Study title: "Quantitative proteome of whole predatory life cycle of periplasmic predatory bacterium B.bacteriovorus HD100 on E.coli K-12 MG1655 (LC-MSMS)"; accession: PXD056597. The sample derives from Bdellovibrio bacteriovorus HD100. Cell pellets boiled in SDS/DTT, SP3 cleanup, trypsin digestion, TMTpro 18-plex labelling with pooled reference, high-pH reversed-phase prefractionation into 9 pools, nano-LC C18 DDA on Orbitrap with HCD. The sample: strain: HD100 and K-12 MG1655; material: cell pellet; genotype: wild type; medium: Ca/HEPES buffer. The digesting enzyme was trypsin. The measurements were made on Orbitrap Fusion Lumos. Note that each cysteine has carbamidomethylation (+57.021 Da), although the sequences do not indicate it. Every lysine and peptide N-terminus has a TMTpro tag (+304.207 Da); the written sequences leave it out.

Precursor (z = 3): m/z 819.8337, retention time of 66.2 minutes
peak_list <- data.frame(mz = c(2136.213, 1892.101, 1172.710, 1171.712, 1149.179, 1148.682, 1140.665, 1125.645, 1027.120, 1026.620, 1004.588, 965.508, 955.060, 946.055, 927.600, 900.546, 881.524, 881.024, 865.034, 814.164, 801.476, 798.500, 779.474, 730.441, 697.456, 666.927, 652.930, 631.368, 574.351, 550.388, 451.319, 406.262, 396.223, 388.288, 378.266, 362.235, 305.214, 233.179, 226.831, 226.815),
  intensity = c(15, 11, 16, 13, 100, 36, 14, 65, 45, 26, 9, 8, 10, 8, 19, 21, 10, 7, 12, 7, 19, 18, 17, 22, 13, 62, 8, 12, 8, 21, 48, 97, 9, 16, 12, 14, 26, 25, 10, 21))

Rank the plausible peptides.
- TPAGVAVKPTETFVK - high, 99%

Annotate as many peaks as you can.
305.214 cleaved tag, 378.266 a1, 396.223 PAGVA internal, 406.262 b1, 451.319 y1, 550.388 y2, 574.351 b3, 631.368 b4, 666.927 b8++, 697.456 y3, 730.441 b5, 779.474 y8++, 798.500 y4, 801.476 b6, 814.164 precursor-NH3+++, 881.024 b12++, 881.524 b12++ isotope, 900.546 b7, 1026.620 y14++, 1027.120 y14++ isotope, 1125.645 y7